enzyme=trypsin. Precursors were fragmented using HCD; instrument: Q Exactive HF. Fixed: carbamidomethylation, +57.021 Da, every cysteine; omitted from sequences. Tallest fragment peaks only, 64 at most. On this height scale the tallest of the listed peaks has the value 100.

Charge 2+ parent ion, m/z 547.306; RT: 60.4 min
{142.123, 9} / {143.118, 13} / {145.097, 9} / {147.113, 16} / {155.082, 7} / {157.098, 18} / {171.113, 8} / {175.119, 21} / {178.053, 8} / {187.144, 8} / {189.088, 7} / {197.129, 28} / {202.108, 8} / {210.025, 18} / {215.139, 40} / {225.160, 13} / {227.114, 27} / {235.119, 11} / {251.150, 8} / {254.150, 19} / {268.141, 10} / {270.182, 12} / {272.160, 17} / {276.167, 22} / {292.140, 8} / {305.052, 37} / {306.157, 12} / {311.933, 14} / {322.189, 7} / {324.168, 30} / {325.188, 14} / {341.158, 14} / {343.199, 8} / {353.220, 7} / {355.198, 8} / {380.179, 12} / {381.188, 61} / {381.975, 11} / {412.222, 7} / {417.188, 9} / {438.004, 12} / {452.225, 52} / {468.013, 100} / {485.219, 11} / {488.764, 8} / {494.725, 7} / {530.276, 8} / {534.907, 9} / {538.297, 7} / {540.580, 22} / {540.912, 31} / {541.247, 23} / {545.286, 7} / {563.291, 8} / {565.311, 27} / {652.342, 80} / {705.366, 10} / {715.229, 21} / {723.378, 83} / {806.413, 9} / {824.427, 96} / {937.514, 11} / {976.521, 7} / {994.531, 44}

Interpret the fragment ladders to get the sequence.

The precursor at m/z 547.306, charge 2+, has a neutral mass of 1092.597 Da.

y series, read from the C-terminus, beginning at water plus a proton (19.018):
y2 227.114: +208.096 = a gap that fits A + H (order open)
y3 324.168: +97.054 = P
y4 381.188: +57.020 = G
y5 452.225: +71.037 = A
y6 565.311: +113.086 = L/I
y7 652.342: +87.031 = S
y8 723.378: +71.036 = A
y9 824.427: +101.049 = T
y10 937.514: +113.087 = L/I
y11 994.531: +57.017 = G
Difference between MH+ and the last y ion: 99.07 = V

b-ion series, N-terminus onward, starting at 1.007 (a proton):
b? 157.098: +156.091 = a gap that fits R, or G + V (order open)
b? 270.182: +113.084 = L/I

Sequence with mass gaps: VGLTASLAGP[208.096 Da]. Read L as L or I.

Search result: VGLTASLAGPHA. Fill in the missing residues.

HA weighs 208.096, for the gap of 208.096.
Whole peptide: calculated 1092.593 Da, measured 1092.597.

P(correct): 99%
Fragment annotation:
ion	m/z
internal-GL-CO	143.118
internal-GP	155.082
b2	157.098
internal-GL	171.113
internal-LT-CO	187.144
internal-LT-H2O	197.129
internal-LT	215.139
y2	227.114
internal-PH	235.119
internal-GLT-H2O	254.150
b3	270.182
internal-GLT	272.160
internal-GPH	292.140
y3-H2O	306.157
y3	324.168
internal-GLTA	343.199
b4-H2O	353.220
y4	381.188
y5	452.225
y11-H2O^2	488.764
parent-H2O^2	538.297
y6	565.311
y7	652.342
y8-H2O	705.366
y8	723.378
y9-H2O	806.413
y9	824.427
y10	937.514
y11-H2O	976.521
y11	994.531